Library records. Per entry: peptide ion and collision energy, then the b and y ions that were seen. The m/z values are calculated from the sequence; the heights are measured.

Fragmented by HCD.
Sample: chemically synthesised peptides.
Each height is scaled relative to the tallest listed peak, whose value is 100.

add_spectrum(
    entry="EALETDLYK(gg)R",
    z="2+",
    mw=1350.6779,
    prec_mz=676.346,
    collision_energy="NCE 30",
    mass=np.array([175.119,201.087,314.171,417.257,443.214,455.243,519.764,576.306,580.320,659.288,693.404,808.431,909.479,1038.521,1151.605]),
    intensity=np.array([11.0,41.0,14.0,18.0,5.0,4.0,2.0,7.0,40.0,3.0,29.0,49.0,100.0,60.0,14.0]),
    annotation=["y1+","b2+","b3+","y2+","b4+","y6++","y7++","y8++","y3+","b6+","y4+","y5+","y6+","y7+","y8+"]
)

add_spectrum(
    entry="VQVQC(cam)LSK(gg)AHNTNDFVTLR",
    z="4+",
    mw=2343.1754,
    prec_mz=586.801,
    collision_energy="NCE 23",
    mass=np.array([175.119,195.129,228.134,244.663,288.203,318.197,327.203,389.251,455.261,460.566,488.319,532.263,539.609,570.606,577.304,608.807,615.292,619.628,630.648,635.388,644.326,652.651,673.334,686.334,706.357,728.376,740.870,749.043,750.414,765.395,797.891,808.911,855.405,864.457,865.453,928.939,945.468,965.505,1009.497]),
    intensity=np.array([4.0,3.0,58.0,7.0,5.0,5.0,7.0,69.0,4.0,1.0,71.0,4.0,3.0,29.0,3.0,4.0,16.0,11.0,5.0,17.0,7.0,5.0,17.0,3.0,100.0,5.0,3.0,23.0,11.0,12.0,5.0,38.0,55.0,5.0,12.0,31.0,29.0,2.0,2.0]),
    annotation=["y1+","y3++","b2+","y4++","y2+","y5++","b3+","y3+","b4+","b11+++","y4+","b13+++","y13+++","b14+++","y14+++","y10++","b5+","b15+++","y15+++","y5+","y11++","b16+++","y16+++","b17+++","y17+++","b6+","b12++","y18+++","y6+","y12++","b13++","y13++","b14++","y7+","y14++","b15++","y15++","y8+","y16++"]
)

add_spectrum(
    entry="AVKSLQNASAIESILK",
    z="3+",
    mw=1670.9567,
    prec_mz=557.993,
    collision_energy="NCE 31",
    mass=np.array([147.113,171.113,187.144,260.197,314.195,351.723,371.216,373.281,386.240,406.735,430.758,450.251,460.313,499.324,589.356,627.382,702.440,741.425,751.433,773.477,812.462,860.509,899.495,931.546,970.532,1045.589]),
    intensity=np.array([20.0,24.0,5.0,22.0,6.0,5.0,25.0,6.0,3.0,10.0,2.0,5.0,25.0,8.0,46.0,29.0,62.0,24.0,24.0,61.0,5.0,100.0,3.0,10.0,9.0,8.0]),
    annotation=["y1+","b2+","y3++","y2+","b6++","y6++","b7++","y3+","b4+","b8++","y8++","b9++","y4+","b5+","y5+","b6+","y6+","b7+","y14++","y7+","b8+","y8+","b9+","y9+","b10+","y10+"]
)

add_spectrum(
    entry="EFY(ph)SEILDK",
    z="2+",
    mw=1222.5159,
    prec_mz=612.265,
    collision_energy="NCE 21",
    mass=np.array([147.113,262.140,277.118,375.224,474.210,488.308,520.148,547.744,617.350,704.383,736.223,849.307,947.412,1077.418]),
    intensity=np.array([11.0,60.0,5.0,100.0,6.0,28.0,2.0,8.0,11.0,30.0,2.0,2.0,33.0,1.0]),
    annotation=["y1+","y2+","b2+","y3+","y7++","y4+","b3+","y8++","y5+","y6+","b5+","b6+","y7+","b8+"]
)

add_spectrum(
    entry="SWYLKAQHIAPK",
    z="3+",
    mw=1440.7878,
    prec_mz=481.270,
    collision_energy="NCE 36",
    mass=np.array([147.113,244.166,274.119,283.176,315.203,382.724,428.287,437.182,446.772,503.314,565.346,584.846,693.404,749.398,764.441,877.457,892.536,1005.620,1014.516]),
    intensity=np.array([23.0,100.0,57.0,4.0,30.0,1.0,9.0,6.0,26.0,11.0,14.0,8.0,7.0,1.0,35.0,3.0,25.0,4.0,3.0]),
    annotation=["y1+","y2+","b2+","y5++","y3+","y7++","y4+","b3+","y8++","y9++","y5+","y10++","y6+","b6+","y7+","b7+","y8+","y9+","b8+"]
)

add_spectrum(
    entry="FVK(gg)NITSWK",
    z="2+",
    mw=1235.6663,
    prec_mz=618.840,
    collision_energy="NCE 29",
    mass=np.array([147.113,247.144,333.192,420.224,489.282,495.772,521.272,545.306,603.325,634.356,716.409,748.399,817.457,904.489,990.537,1089.605,1090.568]),
    intensity=np.array([17.0,19.0,16.0,24.0,20.0,36.0,31.0,30.0,3.0,15.0,6.0,56.0,4.0,4.0,100.0,7.0,5.0]),
    annotation=["y1+","b2+","y2+","y3+","b3+","y7++","y4+","y8++","b4+","y5+","b5+","y6+","b6+","b7+","y7+","y8+","b8+"]
)

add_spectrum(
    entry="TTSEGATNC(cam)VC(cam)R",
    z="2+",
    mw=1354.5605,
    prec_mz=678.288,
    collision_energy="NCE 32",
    mass=np.array([203.103,290.135,335.150,405.173,419.177,434.218,547.236,577.240,594.249,708.292,809.339,880.376,937.398,1066.440,1153.472]),
    intensity=np.array([30.0,2.0,18.0,2.0,3.0,12.0,2.0,4.0,17.0,34.0,63.0,28.0,100.0,34.0,67.0]),
    annotation=["b2+","b3+","y2+","y6++","b4+","y3+","b6+","y10++","y4+","y5+","y6+","y7+","y8+","y9+","y10+"]
)

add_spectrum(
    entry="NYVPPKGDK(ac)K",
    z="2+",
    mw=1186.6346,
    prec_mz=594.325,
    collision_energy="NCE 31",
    mass=np.array([147.113,278.114,317.218,357.711,377.182,406.237,455.771,489.267,617.362,714.414,811.467,871.431,910.536]),
    intensity=np.array([2.0,40.0,11.0,2.0,28.0,28.0,5.0,3.0,2.0,12.0,100.0,2.0,10.0]),
    annotation=["y1+","b2+","y2+","y6++","b3+","y7++","y8++","y4+","y5+","y6+","y7+","b8+","y8+"]
)

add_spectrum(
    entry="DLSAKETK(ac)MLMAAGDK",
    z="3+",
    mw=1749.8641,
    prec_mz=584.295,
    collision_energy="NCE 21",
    mass=np.array([229.118,296.642,316.150,319.161,353.184,390.198,418.704,458.243,461.235,503.757,523.763,580.305,592.276,645.825,681.344,682.849,705.360,718.368,761.884,818.426,836.400,915.478,1046.519,1159.603]),
    intensity=np.array([15.0,2.0,1.0,3.0,4.0,4.0,3.0,10.0,13.0,1.0,8.0,7.0,23.0,4.0,1.0,5.0,15.0,12.0,100.0,4.0,16.0,9.0,9.0,3.0]),
    annotation=["b2+","y6++","b3+","y3+","y7++","y4+","y8++","b8++","y5+","y9++","b9++","b10++","y6+","b11++","b12++","y12++","y7+","y13++","y14++","y15++","y8+","b8+","b9+","b10+"]
)